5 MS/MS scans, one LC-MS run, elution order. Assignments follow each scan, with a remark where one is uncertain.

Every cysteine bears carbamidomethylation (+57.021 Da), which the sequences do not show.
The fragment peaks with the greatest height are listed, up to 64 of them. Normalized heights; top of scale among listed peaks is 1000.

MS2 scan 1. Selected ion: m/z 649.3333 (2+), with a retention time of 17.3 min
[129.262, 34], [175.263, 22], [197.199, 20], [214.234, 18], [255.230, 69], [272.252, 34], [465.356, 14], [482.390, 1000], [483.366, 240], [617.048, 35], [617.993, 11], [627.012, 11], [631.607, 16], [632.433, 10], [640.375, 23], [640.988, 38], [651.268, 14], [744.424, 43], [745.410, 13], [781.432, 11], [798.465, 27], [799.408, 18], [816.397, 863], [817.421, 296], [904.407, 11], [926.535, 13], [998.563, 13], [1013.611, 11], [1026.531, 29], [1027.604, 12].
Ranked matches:
1) GRASGAGGSDPLPR (prob. 0.60)
Measured neutral mass: 1296.652 Da
Labelled peaks: no ion series assigned

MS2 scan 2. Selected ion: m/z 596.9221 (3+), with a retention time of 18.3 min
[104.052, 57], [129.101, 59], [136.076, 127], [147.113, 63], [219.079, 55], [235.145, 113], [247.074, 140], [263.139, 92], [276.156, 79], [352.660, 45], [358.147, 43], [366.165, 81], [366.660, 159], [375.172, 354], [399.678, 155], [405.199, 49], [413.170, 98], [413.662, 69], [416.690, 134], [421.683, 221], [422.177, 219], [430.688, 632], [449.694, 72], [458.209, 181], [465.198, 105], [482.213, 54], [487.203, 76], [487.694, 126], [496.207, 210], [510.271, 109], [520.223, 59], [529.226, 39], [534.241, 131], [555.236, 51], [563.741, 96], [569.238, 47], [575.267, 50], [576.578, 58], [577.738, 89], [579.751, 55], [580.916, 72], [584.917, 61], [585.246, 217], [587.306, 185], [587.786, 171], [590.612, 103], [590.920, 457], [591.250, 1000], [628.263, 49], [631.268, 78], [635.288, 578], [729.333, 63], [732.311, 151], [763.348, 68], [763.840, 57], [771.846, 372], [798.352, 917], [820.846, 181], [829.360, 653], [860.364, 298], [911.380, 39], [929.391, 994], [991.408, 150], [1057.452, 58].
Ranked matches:
1) MDNRNTQMYTEEEK (prob. 0.99)
Calculated mass: 1787.7454 Da
Measured neutral mass: 1787.744 Da
Stretches of unproven order: N3-N5
Labelled peaks: 104.05 -> Imm-M; 129.10 -> y1-H2O; 136.08 -> Imm-Y; 147.11 -> y1; 219.08 -> a2; 247.07 -> b2; 276.16 -> y2; 358.15 -> b6-NH3++; 366.66 -> b6++; 399.68 -> y6++; 405.20 -> y3; 421.68 -> b7-H2O++; 422.18 -> b7-NH3++; 430.69 -> b7++; 465.20 -> y7++; 487.20 -> b8-H2O++; 487.69 -> b8-NH3++; 496.21 -> b8++; 520.22 -> y8-H2O++; 529.23 -> y8++; 534.24 -> y4; 577.74 -> b9++; 579.75 -> y9++; 590.92 -> parent-H2O+++; 591.25 -> parent-NH3+++; 628.26 -> b10++; 631.27 -> b5; 635.29 -> y5; 732.31 -> b6; 771.85 -> y12++; 798.35 -> y6; 820.85 -> y13-NH3++; 829.36 -> y13++; 860.36 -> b7; 911.38 -> y7-H2O; 929.39 -> y7; 991.41 -> b8; 1057.45 -> y8

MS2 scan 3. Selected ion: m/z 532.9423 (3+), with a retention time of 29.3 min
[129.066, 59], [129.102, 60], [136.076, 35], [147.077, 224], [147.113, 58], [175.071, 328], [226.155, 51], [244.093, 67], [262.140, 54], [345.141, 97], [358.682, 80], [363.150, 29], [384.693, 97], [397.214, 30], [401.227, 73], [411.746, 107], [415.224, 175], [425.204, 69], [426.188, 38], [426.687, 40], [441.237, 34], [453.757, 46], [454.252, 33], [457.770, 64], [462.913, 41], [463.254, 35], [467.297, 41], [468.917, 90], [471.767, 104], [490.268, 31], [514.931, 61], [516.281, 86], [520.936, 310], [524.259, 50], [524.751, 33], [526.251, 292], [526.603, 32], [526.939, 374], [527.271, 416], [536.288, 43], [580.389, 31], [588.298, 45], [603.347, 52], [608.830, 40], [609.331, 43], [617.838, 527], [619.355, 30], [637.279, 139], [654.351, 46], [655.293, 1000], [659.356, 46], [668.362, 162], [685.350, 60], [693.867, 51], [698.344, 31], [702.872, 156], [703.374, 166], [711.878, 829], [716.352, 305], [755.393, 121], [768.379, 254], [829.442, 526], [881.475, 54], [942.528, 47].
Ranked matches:
1) SSSTPKQLIETYDK (prob. 0.99)
Calculated mass: 1595.8043 Da
Measured neutral mass: 1595.805 Da
Stretches of unproven order: P5-K6
Labelled peaks: 129.10 -> y1-H2O; 136.08 -> Imm-Y; 147.08 -> a2; 147.11 -> y1; 175.07 -> b2; 226.16 -> int PK; 244.09 -> b3-H2O; 262.14 -> y2; 345.14 -> b4-H2O; 358.68 -> b7++; 363.15 -> b4; 384.69 -> y6++; 415.22 -> b8++; 425.20 -> y3; 441.24 -> y7++; 463.25 -> b9-NH3++; 467.30 -> int PKQL; 471.77 -> b9++; 526.25 -> y4; 526.94 -> parent-H2O+++; 527.27 -> parent-NH3+++; 536.29 -> b10++; 588.30 -> b6; 608.83 -> y10-H2O++; 609.33 -> y10-H2O++ iso1; 617.84 -> y10++; 637.28 -> y5-H2O; 655.29 -> y5; 659.36 -> y11-H2O++; 668.36 -> y11++; 698.34 -> b7-H2O; 702.87 -> y12-H2O++; 703.37 -> y12-H2O++ iso1; 711.88 -> y12++; 716.35 -> b7; 755.39 -> y13++; 768.38 -> y6; 829.44 -> b8; 942.53 -> b9

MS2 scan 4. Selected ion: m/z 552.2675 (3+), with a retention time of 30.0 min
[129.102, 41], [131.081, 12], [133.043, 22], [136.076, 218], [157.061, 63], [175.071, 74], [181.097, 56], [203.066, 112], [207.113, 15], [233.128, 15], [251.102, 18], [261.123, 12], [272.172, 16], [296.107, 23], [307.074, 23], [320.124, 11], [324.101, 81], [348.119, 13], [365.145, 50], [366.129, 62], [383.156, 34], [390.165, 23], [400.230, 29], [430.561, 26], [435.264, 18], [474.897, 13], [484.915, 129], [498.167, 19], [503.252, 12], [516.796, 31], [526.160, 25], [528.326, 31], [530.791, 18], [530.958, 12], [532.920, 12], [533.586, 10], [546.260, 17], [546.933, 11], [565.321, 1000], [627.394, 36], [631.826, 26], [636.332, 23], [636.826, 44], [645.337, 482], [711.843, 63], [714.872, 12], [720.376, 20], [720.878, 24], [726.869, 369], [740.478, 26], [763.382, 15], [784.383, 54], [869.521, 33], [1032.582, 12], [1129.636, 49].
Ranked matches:
1) SDYCPYEIVKQPR (prob. 0.99)
Calculated mass: 1653.7821 Da
Measured neutral mass: 1653.781 Da
Stretches of unproven order: P12-R13
Labelled peaks: 133.04 -> Imm-C(cam); 136.08 -> Imm-Y; 175.07 -> a2; 203.07 -> b2; 233.13 -> int PY-CO; 261.12 -> int PY; 272.17 -> y2; 296.11 -> int YC-CO; 324.10 -> int YC; 348.12 -> b3-H2O; 366.13 -> b3; 390.17 -> int PYE; 400.23 -> y3; 430.56 -> y10+++; 435.26 -> y7++; 484.92 -> y11+++; 498.17 -> a4; 503.25 -> int PYEI; 516.80 -> y8++; 526.16 -> b4; 528.33 -> y4; 546.26 -> parent-H2O+++; 565.32 -> y9++; 627.39 -> y5; 636.33 -> y10-H2O++; 636.83 -> y10-NH3++; 645.34 -> y10++; 726.87 -> y11++; 740.48 -> y6; 784.38 -> y12++; 869.52 -> y7; 1032.58 -> y8; 1129.64 -> y9

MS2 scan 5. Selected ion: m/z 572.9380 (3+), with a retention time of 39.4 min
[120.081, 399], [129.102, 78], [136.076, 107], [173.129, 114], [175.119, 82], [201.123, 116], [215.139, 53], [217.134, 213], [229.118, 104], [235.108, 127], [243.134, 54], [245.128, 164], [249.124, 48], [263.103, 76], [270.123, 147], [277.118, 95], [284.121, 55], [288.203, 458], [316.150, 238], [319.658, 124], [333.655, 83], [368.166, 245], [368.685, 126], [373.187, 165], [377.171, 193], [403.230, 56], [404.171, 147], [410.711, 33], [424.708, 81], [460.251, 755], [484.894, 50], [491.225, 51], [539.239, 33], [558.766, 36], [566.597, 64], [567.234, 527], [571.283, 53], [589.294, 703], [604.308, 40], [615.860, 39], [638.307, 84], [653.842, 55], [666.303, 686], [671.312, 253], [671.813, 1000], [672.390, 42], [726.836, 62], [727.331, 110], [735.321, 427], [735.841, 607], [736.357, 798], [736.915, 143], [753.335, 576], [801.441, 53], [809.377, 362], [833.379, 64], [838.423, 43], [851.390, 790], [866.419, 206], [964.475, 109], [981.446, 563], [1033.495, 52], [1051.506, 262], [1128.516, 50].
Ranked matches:
1) RSCYVSLDFEGDLR (prob. 0.99)
Calculated mass: 1715.7937 Da
Measured neutral mass: 1715.792 Da
Stretches of unproven order: R1-C3
Labelled peaks: 120.08 -> Imm-F; 136.08 -> Imm-Y; 173.13 -> int SL-CO; 175.12 -> y1; 201.12 -> int SL; 229.12 -> int LD; 235.11 -> int DF-CO; 249.12 -> int FE-CO; 263.10 -> int DF; 277.12 -> int FE; 284.12 -> b4++; 288.20 -> y2; 316.15 -> int SLD; 333.66 -> b5++; 368.17 -> b6-H2O++; 368.69 -> y6++; 377.17 -> b6++; 403.23 -> y3; 404.17 -> b3; 424.71 -> b7-H2O++; 460.25 -> y4; 491.23 -> b8++; 539.24 -> a4; 567.23 -> b4; 571.28 -> y5-H2O; 589.29 -> y5; 638.31 -> a5; 666.30 -> b5; 735.32 -> b6-H2O; 736.36 -> y6; 753.34 -> b6; 833.38 -> y7-H2O; 838.42 -> a7; 851.39 -> y7; 866.42 -> b7; 964.48 -> y8; 981.45 -> b8; 1033.50 -> y9-H2O; 1051.51 -> y9; 1128.52 -> b9

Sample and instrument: Sample conditions: run type: standard. How were the ions fragmented? By HCD. These are synthetic peptides, not a digest.